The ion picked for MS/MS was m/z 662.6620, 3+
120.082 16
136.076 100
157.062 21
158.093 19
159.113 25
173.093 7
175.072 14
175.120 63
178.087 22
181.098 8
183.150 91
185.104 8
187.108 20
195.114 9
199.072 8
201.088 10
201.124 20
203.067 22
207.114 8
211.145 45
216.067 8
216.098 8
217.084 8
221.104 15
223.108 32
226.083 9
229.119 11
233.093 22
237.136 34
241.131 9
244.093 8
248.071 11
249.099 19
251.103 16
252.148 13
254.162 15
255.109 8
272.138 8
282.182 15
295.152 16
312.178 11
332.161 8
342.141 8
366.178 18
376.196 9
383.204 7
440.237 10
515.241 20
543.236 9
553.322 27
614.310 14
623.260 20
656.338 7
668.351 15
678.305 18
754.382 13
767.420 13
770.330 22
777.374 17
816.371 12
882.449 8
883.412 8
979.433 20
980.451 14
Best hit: YSVEPLAENTDVDIQHR
Probability: 99%
Modified residues: none
Mass error: +7.6 ppm
Bond coverage: 9 of 16
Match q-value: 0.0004
Protein: Trifunctional enzyme subunit alpha, mitochondrial (MGAL_10B033388, A0A8B6CMG1)
Protein positions: 660-676
Species: Mytilus galloprovincialis
Measured neutral mass: 1984.964 Da
Residues the ladder does not order: Y1-S2, V3-E4, P5-T10
Peak annotations:
136.076 → imm. Y
158.093 → y(1)-17
175.120 → y(1)
223.108 → a(2)
233.093 → b(2)-18
251.103 → b(2)
282.182 → internal-PLA
295.152 → y(2)-17
312.178 → y(2)
332.161 → b(3)-18
440.237 → y(3)
553.322 → y(4)
668.351 → y(5)
754.382 → y(13)(2+)
767.420 → y(6)
882.449 → y(7)

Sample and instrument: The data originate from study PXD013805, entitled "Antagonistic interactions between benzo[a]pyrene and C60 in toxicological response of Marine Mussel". The material is from Mytilus galloprovincialis. Conditions of this sample: material: digestive gland. Protease used: trypsin. Instrument | LTQ Orbitrap Velos.